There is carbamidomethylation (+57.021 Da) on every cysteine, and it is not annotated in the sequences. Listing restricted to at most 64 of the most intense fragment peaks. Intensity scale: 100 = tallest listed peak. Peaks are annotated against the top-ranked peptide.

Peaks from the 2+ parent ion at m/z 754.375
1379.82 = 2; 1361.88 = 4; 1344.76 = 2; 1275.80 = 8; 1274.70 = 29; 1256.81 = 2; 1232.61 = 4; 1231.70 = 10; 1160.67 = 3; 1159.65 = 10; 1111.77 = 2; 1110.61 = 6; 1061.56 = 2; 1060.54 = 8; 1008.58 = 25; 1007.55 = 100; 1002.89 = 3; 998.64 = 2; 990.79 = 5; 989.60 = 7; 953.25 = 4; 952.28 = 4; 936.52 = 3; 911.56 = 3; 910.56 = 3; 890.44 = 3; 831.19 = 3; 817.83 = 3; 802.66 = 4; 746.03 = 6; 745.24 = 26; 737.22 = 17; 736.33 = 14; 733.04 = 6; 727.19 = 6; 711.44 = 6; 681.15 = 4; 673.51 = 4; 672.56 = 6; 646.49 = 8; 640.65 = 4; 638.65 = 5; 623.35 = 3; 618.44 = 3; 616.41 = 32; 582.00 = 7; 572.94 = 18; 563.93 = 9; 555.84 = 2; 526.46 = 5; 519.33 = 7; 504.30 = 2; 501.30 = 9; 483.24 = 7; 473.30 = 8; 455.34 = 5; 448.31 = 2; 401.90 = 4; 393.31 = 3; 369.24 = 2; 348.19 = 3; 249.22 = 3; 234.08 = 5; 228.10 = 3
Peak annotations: y2 at 234.08 | y4 at 448.31 | y5 at 519.33 | y6 at 618.44 | y8 at 910.56 | y9 at 1007.55 | y9²⁺ at 504.30 | y10²⁺ at 572.94 | y11 at 1231.70 | y11²⁺ at 616.41 | y12 at 1344.76 | b4 at 501.30 | b7 at 890.44 | b9 at 1060.54 | b10 at 1159.65 | b11 at 1274.70 | y10-H2O²⁺ at 563.93 | b4-H2O at 483.24 | a2 at 249.22 | a4 at 473.30 | precursor-H2O²⁺ at 745.24 | y9 isotope at 1008.58 | b9 isotope at 1061.56 | b10 isotope at 1160.67 | y11 isotope at 1232.61 | b11 isotope at 1275.80
Candidate peptides:
#1 YLSHPEYVAVDSK | 0.99
Theoretical neutral mass: 1506.7355 Da
Intensity explained: 65%
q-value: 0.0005
Taxon: Staphylococcus aureus

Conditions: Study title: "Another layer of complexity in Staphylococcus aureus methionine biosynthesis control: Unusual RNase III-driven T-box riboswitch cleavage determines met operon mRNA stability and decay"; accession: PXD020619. Sample source (organism): Staphylococcus aureus subsp. aureus str. Newman. Conditions of this sample: strain: Newman; material: cells; medium: chemically defined medium without methionine; treatment: methionine addition after methionine deprivation; dose: 10 mM methionine. Digestion was done with trypsin. MS2 resolution: low (0.5 m/z tolerance).